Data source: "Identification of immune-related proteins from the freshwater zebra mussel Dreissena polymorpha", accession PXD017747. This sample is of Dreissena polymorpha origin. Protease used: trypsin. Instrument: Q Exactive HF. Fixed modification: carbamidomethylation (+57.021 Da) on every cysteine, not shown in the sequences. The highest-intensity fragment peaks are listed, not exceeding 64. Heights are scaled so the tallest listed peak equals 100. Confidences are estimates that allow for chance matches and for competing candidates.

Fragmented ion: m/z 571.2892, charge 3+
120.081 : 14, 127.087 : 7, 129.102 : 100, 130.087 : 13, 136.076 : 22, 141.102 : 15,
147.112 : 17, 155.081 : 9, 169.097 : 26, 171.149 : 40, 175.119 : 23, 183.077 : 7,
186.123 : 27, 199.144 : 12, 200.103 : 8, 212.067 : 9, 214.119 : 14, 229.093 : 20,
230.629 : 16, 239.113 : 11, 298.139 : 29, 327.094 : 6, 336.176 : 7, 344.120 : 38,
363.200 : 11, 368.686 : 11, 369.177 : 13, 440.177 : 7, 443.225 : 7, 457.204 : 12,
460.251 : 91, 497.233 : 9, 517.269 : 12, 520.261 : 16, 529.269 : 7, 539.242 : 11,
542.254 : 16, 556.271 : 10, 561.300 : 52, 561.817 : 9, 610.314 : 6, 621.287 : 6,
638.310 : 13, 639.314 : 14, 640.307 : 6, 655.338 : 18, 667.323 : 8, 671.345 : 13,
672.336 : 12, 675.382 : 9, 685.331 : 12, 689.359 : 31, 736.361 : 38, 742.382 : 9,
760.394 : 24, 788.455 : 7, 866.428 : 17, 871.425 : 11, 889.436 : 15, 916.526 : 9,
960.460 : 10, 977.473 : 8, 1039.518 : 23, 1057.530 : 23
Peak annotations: 147.112 (y1), 639.314 (y6), 736.361 (y7), 368.686 (y7²⁺), 239.113 (b2), 685.331 (b6), 129.102 (y1-H2O), 130.087 (y1-NH3), 667.323 (b6-H2O), 638.310 (b11-H2O²⁺), 120.081 (F immonium), 136.076 (Y immonium)
Possible sequences: {"HTFDLAYKPGYANSK": "probable, 90%"}
Molecular formula: C79H114N20O23 | Share of listed intensity explained: 24% | Bond coverage: 5 of 14 | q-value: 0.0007 | Species: Dreissena polymorpha | Precursor neutral mass: 1710.846 Da